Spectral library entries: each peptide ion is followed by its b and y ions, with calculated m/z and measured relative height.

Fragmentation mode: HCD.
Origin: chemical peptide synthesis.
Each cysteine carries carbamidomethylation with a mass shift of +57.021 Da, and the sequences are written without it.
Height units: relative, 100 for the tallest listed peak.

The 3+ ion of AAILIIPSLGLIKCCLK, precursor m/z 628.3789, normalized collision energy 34
143.081 5 b2
147.113 3 y1
256.166 31 b3
260.197 2 y2
369.250 14 b4
420.228 2 y3
467.764 1 y7 2+
482.334 3 b5
496.275 2 y8 2+
552.817 6 y9 2+
580.258 6 y4
595.418 1 b6
596.333 7 y10 2+
644.859 100 y11 2+
701.401 23 y12 2+
708.353 10 y5
757.943 5 y13 2+
814.486 4 y14 2+
821.437 8 y6
934.521 3 y7
991.543 13 y8
1104.627 3 y9
1191.659 5 y10
1288.712 22 y11
1401.796 1 y12

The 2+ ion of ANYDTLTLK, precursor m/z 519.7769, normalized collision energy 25
147.113 14 y1
186.087 94 b2
260.197 13 y2
345.705 1 y6 2+
349.151 8 b3
361.245 23 y3
427.237 13 y7 2+
464.178 2 b4
474.329 14 y4
484.258 12 y8 2+
565.225 1 b5
575.376 54 y5
678.309 1 b6
690.403 58 y6
779.357 1 b7
853.467 100 y7
892.441 1 b8
967.509 6 y8

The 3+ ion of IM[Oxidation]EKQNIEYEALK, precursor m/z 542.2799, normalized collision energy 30
147.113 34 y1
260.197 19 y2
261.127 17 b2
312.174 4 y5 2+
323.665 1 b5 2+
331.234 25 y3
380.687 15 b6 2+
390.169 11 b3
433.237 1 y7 2+
437.229 7 b7 2+
460.277 18 y4
501.750 4 b8 2+
518.264 5 b4
583.282 5 b9 2+
618.335 15 y10 2+
623.340 63 y5
646.323 9 b5
647.803 4 b10 2+
682.856 21 y11 2+
752.383 100 y6
756.374 74 y12 2+
760.366 33 b6
865.467 15 y7
873.450 5 b7
979.509 12 y8
1002.492 4 b8
1107.568 9 y9
1235.663 1 y10

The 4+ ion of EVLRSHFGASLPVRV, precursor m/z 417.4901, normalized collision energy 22
118.086 3 y1
229.118 2 b2
235.658 71 y4 2+
274.187 5 y2
292.200 1 y5 2+
361.701 1 b6 2+
371.235 5 y7 2+
373.256 16 y3
435.235 4 b7 2+
463.746 7 b8 2+
470.309 100 y4
499.264 20 b9 2+
542.780 84 b10 2+
583.393 1 y5
585.325 6 y11 2+
585.336 6 b5
599.322 4 b11 2+
722.394 5 b6

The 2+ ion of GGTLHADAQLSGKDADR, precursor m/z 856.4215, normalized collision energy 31
175.119 18 y1
361.183 17 y3
466.241 52 b5
537.278 34 b6
652.305 18 b7
692.334 100 y13 2+
748.358 37 y7
861.442 16 y8
964.485 12 b10
1060.538 64 y10
1175.565 68 y11
1246.602 67 y12
1383.661 19 y13

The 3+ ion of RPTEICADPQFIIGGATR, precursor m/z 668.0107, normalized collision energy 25
175.119 4 y1
254.161 1 b2
276.167 2 y2
287.669 3 y6 2+
344.211 2 y7 2+
347.204 2 y3
379.187 5 b6 2+
404.225 16 y4
417.745 3 y8 2+
461.247 82 y5
472.219 15 b8 2+
484.251 2 b4
520.745 7 b9 2+
530.301 65 y10 2+
574.331 85 y6
584.774 41 b10 2+
597.336 13 b5
658.309 85 b11 2+
687.415 48 y7
703.348 2 y13 2+
714.851 36 b12 2+
757.366 6 b6
771.393 6 b13 2+
799.903 2 b14 2+
828.403 10 b7
828.414 10 b15 2+
834.483 45 y8
943.430 100 b8
962.542 6 y9
1040.483 2 b9
1059.595 17 y10
1168.542 28 b10
1315.610 15 b11
1428.694 6 b12

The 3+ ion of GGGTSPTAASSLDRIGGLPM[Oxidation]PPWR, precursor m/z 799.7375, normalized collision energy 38
115.050 36 b2
172.072 46 b3
175.119 99 y1
273.119 41 b4
278.156 9 y4 2+
360.151 26 b5
400.200 11 y6 2+
458.251 13 y3
555.304 100 y4
648.356 62 y11 2+
705.869 7 y12 2+
743.368 7 b17 2+
762.411 7 y13 2+
799.392 44 y6
799.910 12 b18 2+
805.927 21 y14 2+
849.443 81 y15 2+
884.962 77 y16 2+
912.476 8 y7
920.480 72 y17 2+
969.497 15 y8
971.004 69 y18 2+
1019.531 100 y19 2+
1026.519 21 y9
1063.047 17 y20 2+
1139.603 14 y10